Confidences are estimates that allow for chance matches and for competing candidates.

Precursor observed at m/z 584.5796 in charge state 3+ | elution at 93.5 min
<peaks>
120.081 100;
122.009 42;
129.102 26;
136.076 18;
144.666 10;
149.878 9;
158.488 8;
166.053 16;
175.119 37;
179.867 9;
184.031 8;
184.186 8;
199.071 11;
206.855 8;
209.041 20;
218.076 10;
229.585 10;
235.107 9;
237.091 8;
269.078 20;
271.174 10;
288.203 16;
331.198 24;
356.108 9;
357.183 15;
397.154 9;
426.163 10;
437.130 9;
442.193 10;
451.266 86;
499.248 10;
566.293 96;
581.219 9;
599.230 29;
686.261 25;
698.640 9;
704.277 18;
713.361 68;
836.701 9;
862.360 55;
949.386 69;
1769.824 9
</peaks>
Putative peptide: EDEKDSVSC[+45.9877]FDYLR
Posterior probability: 99%
Next best: -
Monoisotopic mass: 1750.7178 Da
Cleavages seen: 8 of 13
Marked peaks:
<peaks>
120.081 100 imm F;
122.009 42 unknown;
129.102 26 unknown;
136.076 18 imm Y;
144.666 10 unknown;
149.878 9 unknown;
158.488 8 unknown;
166.053 16 unknown;
175.119 37 y1;
179.867 9 unknown;
184.031 8 unknown;
184.186 8 unknown;
199.071 11 unknown;
206.855 8 unknown;
209.041 20 unknown;
218.076 10 unknown;
229.585 10 unknown;
235.107 9 unknown;
237.091 8 unknown;
269.078 20 unknown;
271.174 10 y2-NH3;
288.203 16 y2;
331.198 24 unknown;
356.108 9 b3-H2O;
357.183 15 y5^2+;
397.154 9 unknown;
426.163 10 int(FDY);
437.130 9 unknown;
442.193 10 unknown;
451.266 86 y3;
499.248 10 unknown;
566.293 96 y4;
581.219 9 unknown;
599.230 29 b5-H2O;
686.261 25 b6-H2O;
698.640 9 unknown;
704.277 18 b6;
713.361 68 y5;
836.701 9 unknown;
862.360 55 y6;
949.386 69 y7;
1769.824 9 unknown
</peaks>

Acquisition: The analysed material came from Marchantia polymorpha. Digestion enzyme: trypsin. Fragmentation by HCD; spectra measured on Orbitrap Exploris 480.